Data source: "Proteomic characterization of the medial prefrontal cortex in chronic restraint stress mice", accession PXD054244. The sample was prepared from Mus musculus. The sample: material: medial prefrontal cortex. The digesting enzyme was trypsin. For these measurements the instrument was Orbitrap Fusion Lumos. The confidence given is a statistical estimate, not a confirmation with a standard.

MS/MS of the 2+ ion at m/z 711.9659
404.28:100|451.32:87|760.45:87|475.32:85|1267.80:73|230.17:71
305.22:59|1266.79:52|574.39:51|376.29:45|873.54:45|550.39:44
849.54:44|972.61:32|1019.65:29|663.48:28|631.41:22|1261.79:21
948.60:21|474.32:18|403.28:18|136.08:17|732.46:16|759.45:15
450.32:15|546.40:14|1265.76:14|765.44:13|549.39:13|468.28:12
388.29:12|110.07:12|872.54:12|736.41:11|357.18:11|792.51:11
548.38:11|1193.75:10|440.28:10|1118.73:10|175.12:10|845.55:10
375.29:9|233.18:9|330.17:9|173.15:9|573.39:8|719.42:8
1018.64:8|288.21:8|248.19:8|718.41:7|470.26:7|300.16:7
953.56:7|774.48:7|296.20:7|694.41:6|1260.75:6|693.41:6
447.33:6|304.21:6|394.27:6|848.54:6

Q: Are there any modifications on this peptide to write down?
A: Yes, it bears a TMTpro tag on the N-terminus and a TMTpro tag on K8.

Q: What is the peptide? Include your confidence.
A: (tmtpro)-VAVGEIVK(tmtpro) (99%)

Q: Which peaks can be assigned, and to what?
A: b1 (404.28), y1 (451.32), b5 (760.45), b2 (475.32), intact tag (305.22), b3 (574.39), a1 (376.29), b6 (873.54), y2 (550.39), y5 (849.54), b7 (972.61), y7 (1019.65), y3 (663.48), b4 (631.41), y6 (948.60), a5 (732.46), a3 (546.40), internal-AVGE (357.18), a6 (845.55), internal-GEI (300.16), a2 (447.33)

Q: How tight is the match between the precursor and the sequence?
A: Taking 711.9624 as the calculated m/z, the error equals +4.9 ppm.

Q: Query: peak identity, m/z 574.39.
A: It is b3 at m/z 574.39: the first 3 residues (VAV), charge 1+.